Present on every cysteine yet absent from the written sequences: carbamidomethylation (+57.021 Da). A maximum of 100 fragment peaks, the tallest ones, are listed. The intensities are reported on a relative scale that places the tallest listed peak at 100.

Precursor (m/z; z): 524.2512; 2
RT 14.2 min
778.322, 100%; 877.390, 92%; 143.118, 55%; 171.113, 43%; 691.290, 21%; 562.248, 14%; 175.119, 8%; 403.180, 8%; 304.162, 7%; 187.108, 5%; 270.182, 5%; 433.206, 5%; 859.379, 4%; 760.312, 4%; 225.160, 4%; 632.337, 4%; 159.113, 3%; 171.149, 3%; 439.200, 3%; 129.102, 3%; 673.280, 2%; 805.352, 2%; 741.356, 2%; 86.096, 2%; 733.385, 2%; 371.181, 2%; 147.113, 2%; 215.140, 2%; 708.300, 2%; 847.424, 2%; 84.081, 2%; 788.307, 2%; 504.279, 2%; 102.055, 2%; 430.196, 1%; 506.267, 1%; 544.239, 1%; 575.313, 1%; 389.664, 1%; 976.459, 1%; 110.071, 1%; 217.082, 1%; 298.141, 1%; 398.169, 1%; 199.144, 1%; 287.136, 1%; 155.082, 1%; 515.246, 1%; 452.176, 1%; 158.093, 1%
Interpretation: AVVSEEEER
Estimated probability: 99%
Mods: none
Calculated monoisotopic mass: 1046.4880 Da
Precursor error: -0.2 ppm
Explained intensity: 88%
Bond coverage: 8 of 8
Source protein: C2H2-type domain-containing protein (TGME49_293630, A0A125YPX6)
Taxon: Toxoplasma gondii
Peaks accounted for:
102.055: immonium E
143.118: a2
158.093: y1-NH3
159.113: internal VS-CO
171.113: b2
171.149: internal VV-CO
175.119: y1
187.108: internal VS
199.144: internal VV
217.082: internal SE
270.182: b3
287.136: y2-NH3
304.162: y2
389.664: y6++
430.196: y7-H2O++
433.206: y3
439.200: y7++
515.246: precursor-H2O++
544.239: y4-H2O
562.248: y4
673.280: y5-H2O
691.290: y5
760.312: y6-H2O
778.322: y6
859.379: y7-H2O
877.390: y7
976.459: y8

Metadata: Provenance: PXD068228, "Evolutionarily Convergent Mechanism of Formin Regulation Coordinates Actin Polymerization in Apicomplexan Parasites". The sample analysed here came from Toxoplasma gondii ME49. Experimental condition: strain: ME49; extract: in-gel tryptic digest. Digestion protease: trypsin. Acquisition was done on Orbitrap Eclipse.